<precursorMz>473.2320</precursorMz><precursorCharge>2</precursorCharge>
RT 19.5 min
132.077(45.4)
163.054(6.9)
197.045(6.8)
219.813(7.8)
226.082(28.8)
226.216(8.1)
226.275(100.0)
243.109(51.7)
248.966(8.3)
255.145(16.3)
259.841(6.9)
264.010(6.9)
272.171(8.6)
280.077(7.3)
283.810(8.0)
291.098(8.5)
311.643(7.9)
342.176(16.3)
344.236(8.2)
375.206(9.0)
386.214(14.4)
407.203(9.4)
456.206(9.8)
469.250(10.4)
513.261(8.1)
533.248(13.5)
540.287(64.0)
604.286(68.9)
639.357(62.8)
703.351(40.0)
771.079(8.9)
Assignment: NQVAM[Oxidation]NPR (99%)
Modified residues: oxidation on M5; Precursor mass error: -0.4 ppm; Matched intensity: 58%; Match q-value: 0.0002; Measured neutral mass: 944.449 Da
Ion assignments: 226.082 (b2-NH3); 243.109 (b2); 255.145 (y2-NH3); 272.171 (y2); 342.176 (b3); 386.214 (y3); 469.250 (y4-CH4SO); 533.248 (y4); 540.287 (y5-CH4SO); 604.286 (y5); 639.357 (y6-CH4SO); 703.351 (y6)

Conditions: Species in the dataset: Synechocystis sp. PCC 6803 and Chlamydomonas reinhardtii. Digitonin lysis, anti-VIPP1 (Protein A Dynabeads) or anti-FLAG M2 immunoprecipitation, SDS-PAGE, in-gel reduction, alkylation and trypsin digestion; nano-LC C18 with Orbitrap Exploris 480 FAIMS DDA or Orbitrap Astral DIA. Recorded for this sample: extract: co-immunoprecipitation eluate, in-gel trypsin digest. The peptides result from digestion with trypsin. The spectra were recorded with HCD fragmentation.